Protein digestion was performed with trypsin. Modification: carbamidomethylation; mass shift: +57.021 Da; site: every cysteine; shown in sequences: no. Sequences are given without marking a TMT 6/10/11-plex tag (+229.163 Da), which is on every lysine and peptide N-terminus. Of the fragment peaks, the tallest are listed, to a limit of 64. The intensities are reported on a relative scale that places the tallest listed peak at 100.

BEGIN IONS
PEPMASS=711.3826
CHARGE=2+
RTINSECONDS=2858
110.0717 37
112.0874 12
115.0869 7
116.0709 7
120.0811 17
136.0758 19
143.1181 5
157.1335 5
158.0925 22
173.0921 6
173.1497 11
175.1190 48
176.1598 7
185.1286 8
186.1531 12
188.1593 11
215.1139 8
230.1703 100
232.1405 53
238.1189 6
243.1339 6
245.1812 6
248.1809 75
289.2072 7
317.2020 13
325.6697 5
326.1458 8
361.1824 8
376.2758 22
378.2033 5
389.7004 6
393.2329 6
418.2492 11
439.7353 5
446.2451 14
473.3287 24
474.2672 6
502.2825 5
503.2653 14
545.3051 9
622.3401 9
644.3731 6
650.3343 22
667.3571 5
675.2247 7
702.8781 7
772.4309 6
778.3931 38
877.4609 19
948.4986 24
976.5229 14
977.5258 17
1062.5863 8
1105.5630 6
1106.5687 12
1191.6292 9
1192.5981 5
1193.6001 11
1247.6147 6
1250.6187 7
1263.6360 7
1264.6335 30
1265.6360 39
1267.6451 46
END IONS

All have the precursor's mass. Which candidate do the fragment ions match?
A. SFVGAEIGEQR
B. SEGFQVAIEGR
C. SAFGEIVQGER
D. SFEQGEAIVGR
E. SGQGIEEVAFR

It is B, SEGFQVAIEGR.

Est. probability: 99%
Peaks accounted for:
230.17 intact tag
232.14 y_2
175.12 y_1
778.39 b_5
948.50 b_7
650.33 b_4
158.09 y_1-NH3
877.46 b_6
120.08 imm F
977.53 y_9 isotope
446.25 b_2
503.27 b_3
976.52 y_9
317.20 b_1
112.09 imm R-NH3
418.25 a_2
545.31 y_5
622.34 a_4
215.11 y_2-NH3
361.18 y_3
289.21 a_1
1105.56 y_10
772.43 y_7
644.37 y_6
474.27 y_4
378.20 y_7-NH3++